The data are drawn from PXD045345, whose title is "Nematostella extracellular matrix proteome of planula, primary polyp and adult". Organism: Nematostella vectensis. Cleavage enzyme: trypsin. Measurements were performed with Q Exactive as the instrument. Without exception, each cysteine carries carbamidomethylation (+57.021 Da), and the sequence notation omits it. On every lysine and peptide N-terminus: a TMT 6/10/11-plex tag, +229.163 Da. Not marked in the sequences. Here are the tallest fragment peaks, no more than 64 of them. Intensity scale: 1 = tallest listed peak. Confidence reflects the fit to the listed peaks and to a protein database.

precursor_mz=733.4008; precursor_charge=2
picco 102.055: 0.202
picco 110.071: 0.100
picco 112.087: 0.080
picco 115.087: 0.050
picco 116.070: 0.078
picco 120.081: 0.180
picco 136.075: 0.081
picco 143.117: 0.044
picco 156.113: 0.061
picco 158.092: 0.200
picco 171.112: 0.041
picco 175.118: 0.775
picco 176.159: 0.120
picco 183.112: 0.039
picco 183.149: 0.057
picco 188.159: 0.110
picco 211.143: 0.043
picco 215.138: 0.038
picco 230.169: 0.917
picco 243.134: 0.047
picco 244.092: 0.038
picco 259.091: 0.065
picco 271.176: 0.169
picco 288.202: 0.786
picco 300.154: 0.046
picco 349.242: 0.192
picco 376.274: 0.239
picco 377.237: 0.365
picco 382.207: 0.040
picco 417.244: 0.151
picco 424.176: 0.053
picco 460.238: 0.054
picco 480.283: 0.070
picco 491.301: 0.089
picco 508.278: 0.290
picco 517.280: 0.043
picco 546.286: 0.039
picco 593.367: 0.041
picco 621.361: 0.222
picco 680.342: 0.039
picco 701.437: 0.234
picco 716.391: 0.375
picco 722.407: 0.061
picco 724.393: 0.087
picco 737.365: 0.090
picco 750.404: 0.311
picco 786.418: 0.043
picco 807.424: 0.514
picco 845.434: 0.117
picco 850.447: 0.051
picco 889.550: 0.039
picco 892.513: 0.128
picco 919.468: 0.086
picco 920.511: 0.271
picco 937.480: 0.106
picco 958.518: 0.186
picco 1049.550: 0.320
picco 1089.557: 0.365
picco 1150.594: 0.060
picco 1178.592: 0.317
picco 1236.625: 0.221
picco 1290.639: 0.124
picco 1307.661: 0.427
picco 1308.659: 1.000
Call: FMLEGIEELR (prob. 99%)
Error: +1.4 ppm
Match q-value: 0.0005
Species: Nematostella vectensis
Precursor neutral mass: 1464.787 Da
Order not fixed by the main ion series: none
Ions assigned: tag ion 230.169, y2 288.202, y1 175.118, b5 807.424, y6 716.391, b1 377.237, y9 1089.557, b7 1049.550, b8 1178.592, b4 750.404, b2 508.278, b6 920.511, b3 621.361, immonium E 102.055, y1-NH3 158.092, a1 349.242, y8 958.518, immonium F 120.081, y2-NH3 271.176, y3 417.244, a6 892.513, y7 845.434, parent-H2O^2+ 724.393, immonium R-NH3 112.087, a2 480.283, int. EE 259.091, a4 722.407, a8 1150.594, int. LE 243.134, int. LEG 300.154, int. GI-CO 143.117, a3 593.367, int. GI 171.112, y4 546.286, int. LE-CO 215.138